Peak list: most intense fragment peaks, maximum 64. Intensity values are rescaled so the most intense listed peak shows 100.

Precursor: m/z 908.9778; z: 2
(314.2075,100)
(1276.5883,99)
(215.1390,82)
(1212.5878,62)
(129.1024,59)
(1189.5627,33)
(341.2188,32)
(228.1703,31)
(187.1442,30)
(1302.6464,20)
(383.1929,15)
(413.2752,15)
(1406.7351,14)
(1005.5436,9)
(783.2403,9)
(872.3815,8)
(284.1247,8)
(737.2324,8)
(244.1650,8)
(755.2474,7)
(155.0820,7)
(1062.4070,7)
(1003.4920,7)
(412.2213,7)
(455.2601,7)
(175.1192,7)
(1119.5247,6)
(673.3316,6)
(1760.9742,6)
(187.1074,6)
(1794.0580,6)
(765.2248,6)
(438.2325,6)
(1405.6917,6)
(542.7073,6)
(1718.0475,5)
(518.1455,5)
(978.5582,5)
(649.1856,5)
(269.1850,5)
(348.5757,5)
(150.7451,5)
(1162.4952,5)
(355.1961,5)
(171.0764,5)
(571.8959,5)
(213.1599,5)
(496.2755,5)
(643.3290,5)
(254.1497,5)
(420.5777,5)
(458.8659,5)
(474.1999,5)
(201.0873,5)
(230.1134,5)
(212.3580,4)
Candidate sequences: {"TLVVKPEDVYAM[+15.9949]NPPK": "99%"}
Precursor mass error: -1.7 ppm
Bond coverage: 8 of 15
Measured neutral mass: 1815.941 Da
Marked peaks: 129.1024 y1-H2O, 187.1442 a2, 213.1599 internal-LV, 215.1390 b2, 228.1703 internal-VK, 244.1650 y2, 314.2075 b3, 341.2188 y3, 355.1961 internal-KPE, 413.2752 b4, 438.2325 y4-NH3, 455.2601 y4, 673.3316 y6, 1212.5878 y11-CH4SO, 1276.5883 y11

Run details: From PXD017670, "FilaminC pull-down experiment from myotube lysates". Species listed for the study: Homo sapiens and Mus musculus. The sample: strain: C2 myotubes; material: myotube lysate pull-down eluate (gel band). Digestion: trypsin. Spectra from Q Exactive. The software merged each recognised isotope cluster into one peak at charge 1.